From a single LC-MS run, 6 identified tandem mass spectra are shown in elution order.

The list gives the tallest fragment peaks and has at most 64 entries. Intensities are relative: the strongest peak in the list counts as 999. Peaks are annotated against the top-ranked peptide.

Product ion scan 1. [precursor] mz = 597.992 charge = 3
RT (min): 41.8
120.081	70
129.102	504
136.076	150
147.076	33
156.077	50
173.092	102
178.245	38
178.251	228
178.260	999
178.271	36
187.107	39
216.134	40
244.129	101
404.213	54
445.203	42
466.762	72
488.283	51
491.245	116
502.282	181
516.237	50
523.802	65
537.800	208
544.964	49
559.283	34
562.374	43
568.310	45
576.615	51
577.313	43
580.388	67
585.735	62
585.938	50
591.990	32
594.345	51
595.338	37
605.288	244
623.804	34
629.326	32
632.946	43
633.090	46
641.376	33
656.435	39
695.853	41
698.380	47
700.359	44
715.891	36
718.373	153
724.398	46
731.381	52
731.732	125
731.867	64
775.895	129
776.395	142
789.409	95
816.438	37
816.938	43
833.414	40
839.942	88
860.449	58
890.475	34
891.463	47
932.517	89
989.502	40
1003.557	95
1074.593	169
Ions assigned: y4 (404.213), y5 (491.245), y6 (605.288), y7 (718.373), y8 (789.409), y9 (860.449), y14++ (775.895), y15++ (839.942), b7 (932.517), b7++ (466.762), b8 (1003.557), b8++ (502.282), b9 (1074.593), b9++ (537.800), b10++ (594.345), b14++ (816.438), y7-H2O (700.359), parent-H2O+++ (591.990), internal NSKD (445.203), Imm-Y (136.076), y14++ isotope (776.395), b14++ isotope (816.938)
Likeliest peptide: IKLREYEAALNSKDAA
Confidence in the match: 0.99
Other candidates: none
Intensity explained: 38%
Residues whose order the peaks leave open: L3-E7, K13-D14

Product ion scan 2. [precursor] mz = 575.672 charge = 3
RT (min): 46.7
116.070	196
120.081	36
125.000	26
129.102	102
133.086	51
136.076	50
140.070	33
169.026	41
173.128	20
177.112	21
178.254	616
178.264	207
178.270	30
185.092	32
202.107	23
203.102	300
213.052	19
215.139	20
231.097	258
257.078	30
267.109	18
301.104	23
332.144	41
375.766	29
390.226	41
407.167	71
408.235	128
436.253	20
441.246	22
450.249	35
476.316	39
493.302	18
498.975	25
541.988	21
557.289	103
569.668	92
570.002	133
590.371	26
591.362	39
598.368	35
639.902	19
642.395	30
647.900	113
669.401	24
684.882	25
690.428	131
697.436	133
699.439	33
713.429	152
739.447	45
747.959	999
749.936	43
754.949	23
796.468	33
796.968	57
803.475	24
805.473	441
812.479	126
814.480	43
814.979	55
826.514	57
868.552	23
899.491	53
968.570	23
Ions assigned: y1 (116.070), y5 (642.395), y6 (713.429), y7 (826.514), y10++ (591.362), y11++ (647.900), y12++ (697.436), y13++ (747.959), y13+++ (498.975), y14++ (812.479), y14+++ (541.988), b2 (231.097), b3 (332.144), b8 (899.491), b8++ (450.249), b12++ (684.882), b14++ (805.473), y13-NH3++ (739.447), y14-H2O++ (803.475), b8-H2O++ (441.246), b14-H2O++ (796.468), a2 (203.102), parent-H2O+++ (569.668), parent-NH3+++ (570.002), b14-H2O++ isotope (796.968)
Likeliest peptide: TETVLRQAIAERIKP
Confidence in the match: 0.99
Other candidates: none
Intensity explained: 60%
Residues whose order the peaks leave open: R6-A8, E11-R12, I13-K14

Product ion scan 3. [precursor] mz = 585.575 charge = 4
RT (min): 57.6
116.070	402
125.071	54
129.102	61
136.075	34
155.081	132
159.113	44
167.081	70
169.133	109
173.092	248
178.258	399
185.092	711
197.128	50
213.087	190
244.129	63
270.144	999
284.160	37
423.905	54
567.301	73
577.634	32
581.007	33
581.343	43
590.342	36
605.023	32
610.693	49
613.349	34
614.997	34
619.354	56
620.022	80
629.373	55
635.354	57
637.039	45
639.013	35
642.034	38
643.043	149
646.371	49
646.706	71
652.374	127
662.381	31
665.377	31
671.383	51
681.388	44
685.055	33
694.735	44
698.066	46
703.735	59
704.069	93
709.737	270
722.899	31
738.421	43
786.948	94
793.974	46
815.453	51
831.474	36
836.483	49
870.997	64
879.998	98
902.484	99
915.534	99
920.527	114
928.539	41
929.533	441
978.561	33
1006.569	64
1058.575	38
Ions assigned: y1 (116.070), y2 (173.092), y3 (270.144), y17++ (928.539), y20+++ (709.737), b2 (213.087), y2-H2O (155.081), y19-H2O++ (1006.569), a2 (185.092), internal PV-CO (169.133), internal PV (197.128), internal SPV (284.160), Imm-Y (136.075)
Likeliest peptide: DPPSSPVKGYRIVYKPVSVPGP
Confidence in the match: 0.90
Other candidates: none
Intensity explained: 47%
Residues whose order the peaks leave open: D1-P2, P3-S5, P6-V19

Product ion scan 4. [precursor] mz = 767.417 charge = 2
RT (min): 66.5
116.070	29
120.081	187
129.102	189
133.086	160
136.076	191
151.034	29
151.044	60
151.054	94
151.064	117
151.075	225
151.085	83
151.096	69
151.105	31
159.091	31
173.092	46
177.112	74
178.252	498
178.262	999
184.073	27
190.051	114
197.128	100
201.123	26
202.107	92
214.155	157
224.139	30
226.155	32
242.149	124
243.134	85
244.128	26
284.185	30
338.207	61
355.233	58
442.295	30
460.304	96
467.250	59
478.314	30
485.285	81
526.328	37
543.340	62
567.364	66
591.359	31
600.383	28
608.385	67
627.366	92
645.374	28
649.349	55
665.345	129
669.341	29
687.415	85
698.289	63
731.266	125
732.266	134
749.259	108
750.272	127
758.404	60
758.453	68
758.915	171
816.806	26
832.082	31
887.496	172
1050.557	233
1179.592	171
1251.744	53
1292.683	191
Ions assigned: y6 (600.383), y7 (687.415), y8 (758.453), y9 (887.496), y10 (1050.557), y11 (1179.592), y12 (1292.683), b2 (242.149), b3 (355.233), b2-H2O (224.139), b3-NH3 (338.207), b4-NH3 (467.250), a2 (214.155), parent-H2O++ (758.404), Imm-Y (136.076)
Likeliest peptide: QLLEYEASAAGLIR
Confidence in the match: 0.99
Other candidates: none
Intensity explained: 25%
Residues whose order the peaks leave open: Q1-L2, A9-R14

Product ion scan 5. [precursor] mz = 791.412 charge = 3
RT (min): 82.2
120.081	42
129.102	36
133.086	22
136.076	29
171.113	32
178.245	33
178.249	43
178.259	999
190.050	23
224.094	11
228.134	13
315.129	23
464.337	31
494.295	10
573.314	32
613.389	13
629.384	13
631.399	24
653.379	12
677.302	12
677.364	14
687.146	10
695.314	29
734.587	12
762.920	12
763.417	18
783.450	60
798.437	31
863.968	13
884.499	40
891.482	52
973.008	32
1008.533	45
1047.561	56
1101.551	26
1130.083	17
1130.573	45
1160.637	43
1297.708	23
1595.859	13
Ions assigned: y5 (573.314), y7 (783.450), y8 (884.499), y9 (1047.561), y10 (1160.637), y11 (1297.708), y14++ (762.920), y15 (1595.859), y15++ (798.437), y16++ (891.482), y17++ (973.008), y18++ (1008.533), y20++ (1101.551), b2 (171.113), b3 (228.134), internal GGEA (315.129), Imm-F (120.081), Imm-Y (136.076), y14++ isotope (763.417)
Likeliest peptide: LGGEAYWAGGLHLYTPLPFRPG
Confidence in the match: 0.99
Other candidates: none
Intensity explained: 30%
Residues whose order the peaks leave open: L1-G2, G9-L11, P16-L17, P18-G22

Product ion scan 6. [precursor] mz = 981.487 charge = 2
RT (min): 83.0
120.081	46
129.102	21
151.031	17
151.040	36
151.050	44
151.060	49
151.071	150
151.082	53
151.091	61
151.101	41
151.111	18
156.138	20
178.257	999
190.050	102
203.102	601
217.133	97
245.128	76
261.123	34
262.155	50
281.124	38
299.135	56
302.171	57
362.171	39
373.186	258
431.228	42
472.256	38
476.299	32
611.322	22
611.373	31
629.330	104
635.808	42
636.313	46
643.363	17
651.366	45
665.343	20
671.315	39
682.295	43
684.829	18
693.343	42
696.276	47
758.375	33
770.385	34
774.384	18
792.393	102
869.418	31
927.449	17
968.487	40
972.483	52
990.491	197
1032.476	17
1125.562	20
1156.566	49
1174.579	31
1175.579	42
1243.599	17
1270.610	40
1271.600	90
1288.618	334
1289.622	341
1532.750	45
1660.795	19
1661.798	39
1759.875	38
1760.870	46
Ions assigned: y2 (203.102), y3 (302.171), y9 (972.483), b2 (261.123), b3 (362.171), b6 (629.330), b7 (792.393), b9 (990.491), b11 (1174.579), b12 (1288.618), b14 (1532.750), b15 (1660.795), b16 (1759.875), y7-H2O (770.385), b6-H2O (611.322), b7-H2O (774.384), b11-H2O (1156.566), b12-H2O (1270.610), b12-NH3 (1271.600), internal PSN-H2O (281.124), internal PSN (299.135), internal PFQ (373.186), internal PGLY (431.228), internal PFQV (472.256), internal PSNPFQ (671.315), Imm-F (120.081), b11 isotope (1175.579), b12 isotope (1289.622), b16 isotope (1760.870)
Likeliest peptide: YPTPGLYPTPSNPFQVPS
Confidence in the match: 0.99
Other candidates: none
Intensity explained: 54%
Residues whose order the peaks leave open: Y1-P2, P4-L6, P8-T9, P10-S11, P13-F14, P17-S18

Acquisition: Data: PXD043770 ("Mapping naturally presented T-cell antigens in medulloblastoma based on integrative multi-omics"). In terms of species, the sample is from Homo sapiens. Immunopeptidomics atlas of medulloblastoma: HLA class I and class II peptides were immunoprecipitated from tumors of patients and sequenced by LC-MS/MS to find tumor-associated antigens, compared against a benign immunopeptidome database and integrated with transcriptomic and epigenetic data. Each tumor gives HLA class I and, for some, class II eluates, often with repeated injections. Sample conditions: material: brain tumor tissue; clinical group: medulloblastoma; extract: HLA class II immunoprecipitation (Tü39 and L243). The analysis was done without digesting the sample with a protease. Acquisition details: instrument Orbitrap Fusion Lumos, fragmentation HCD.